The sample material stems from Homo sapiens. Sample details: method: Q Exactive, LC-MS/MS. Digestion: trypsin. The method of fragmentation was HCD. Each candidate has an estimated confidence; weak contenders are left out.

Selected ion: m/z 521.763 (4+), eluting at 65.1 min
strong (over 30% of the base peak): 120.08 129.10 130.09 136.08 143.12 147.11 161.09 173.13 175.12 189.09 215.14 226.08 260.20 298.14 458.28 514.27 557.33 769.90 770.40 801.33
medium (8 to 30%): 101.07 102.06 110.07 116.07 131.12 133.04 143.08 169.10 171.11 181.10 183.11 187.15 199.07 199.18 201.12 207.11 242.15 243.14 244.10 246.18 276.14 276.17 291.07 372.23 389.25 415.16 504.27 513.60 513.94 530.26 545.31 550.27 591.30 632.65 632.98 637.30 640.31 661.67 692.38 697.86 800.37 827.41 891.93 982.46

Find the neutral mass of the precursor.
(m/z − 1.00728) × 4 = 2083.023 Da.

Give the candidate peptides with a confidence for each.
TSLEDPNRC(+57.02)YYKPAEIK
ID confidence: 99%
Runners-up: none

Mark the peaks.
129.10 [y1-18], 147.11 [y1], 136.08 [imm(Y)], 161.09 [a2], 260.20 [y2], 770.40 [y12(2+) M+1], 769.90 [y12(2+)], 514.27 [y12(3+) M+2], 130.09 [y1-17], 557.33 [y5], 298.14 [internal PAE], 189.09 [b2], 513.94 [y12(3+) M+1], 513.60 [y12(3+)], 102.06 [imm(E)], 632.98 [y15(3+) M+1], 827.41 [y13(2+)], 133.04 [imm(C(cam))], 891.93 [y14(2+)], 632.65 [y15(3+)]

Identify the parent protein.
Phosphorylase b kinase regulatory subunit beta (PHKB, Q93100), residues 340 to 356.

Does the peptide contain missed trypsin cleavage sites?
The chain stayed uncut after R8, which makes 1.

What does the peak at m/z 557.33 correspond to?
m/z: 557.33 | Ion: y5 | Description: the last 5 residues (PAEIK), charge 1+